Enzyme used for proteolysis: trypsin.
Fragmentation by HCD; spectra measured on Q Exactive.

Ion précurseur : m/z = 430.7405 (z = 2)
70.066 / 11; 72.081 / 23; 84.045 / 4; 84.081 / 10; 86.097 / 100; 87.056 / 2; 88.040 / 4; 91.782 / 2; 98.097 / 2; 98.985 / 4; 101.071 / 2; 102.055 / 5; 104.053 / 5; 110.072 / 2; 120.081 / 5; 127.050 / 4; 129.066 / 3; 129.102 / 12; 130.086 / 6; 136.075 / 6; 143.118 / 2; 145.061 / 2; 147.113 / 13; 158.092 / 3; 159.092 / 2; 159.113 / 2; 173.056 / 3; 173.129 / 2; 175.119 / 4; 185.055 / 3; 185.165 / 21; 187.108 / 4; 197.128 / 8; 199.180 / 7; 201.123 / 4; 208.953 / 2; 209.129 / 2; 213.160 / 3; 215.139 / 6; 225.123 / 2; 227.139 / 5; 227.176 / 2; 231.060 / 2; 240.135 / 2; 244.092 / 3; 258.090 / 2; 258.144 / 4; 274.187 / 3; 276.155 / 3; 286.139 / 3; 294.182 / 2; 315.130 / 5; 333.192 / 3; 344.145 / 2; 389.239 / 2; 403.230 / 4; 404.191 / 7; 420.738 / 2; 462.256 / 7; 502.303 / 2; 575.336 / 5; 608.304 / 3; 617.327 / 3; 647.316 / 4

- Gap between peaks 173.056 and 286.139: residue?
  The gap equals 113.083 and corresponds to leucine or isoleucine (L/I), which has a residue mass of 113.084.

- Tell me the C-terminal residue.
  K = lysine.

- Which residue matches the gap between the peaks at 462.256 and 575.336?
  Between the peaks lies a gap of 113.080, matching leucine or isoleucine (L/I), for which the residue mass is 113.084.

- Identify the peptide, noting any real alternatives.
  1. GDIISVEK, 98%

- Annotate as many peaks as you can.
  72.081 immonium V, 84.045 immonium E-H2O, 84.081 immonium K-NH3, 86.097 immonium L/I, 88.040 immonium D, 102.055 immonium E, 129.102 y1-H2O+, 130.086 y1-NH3+, 145.061 a2+, 147.113 y1+, 159.113 internal SV-CO, 173.056 b2+, 173.129 internal IS-CO, 187.108 internal SV, 199.180 internal II-CO, 201.123 internal IS, 227.176 internal II, 258.144 a3+, 276.155 y2+, 286.139 b3+, 462.256 y4+, 575.336 y5+

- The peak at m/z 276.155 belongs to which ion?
  You are looking at y2+ at m/z 276.155, which corresponds to the last 2 residues (EK), charge 1+.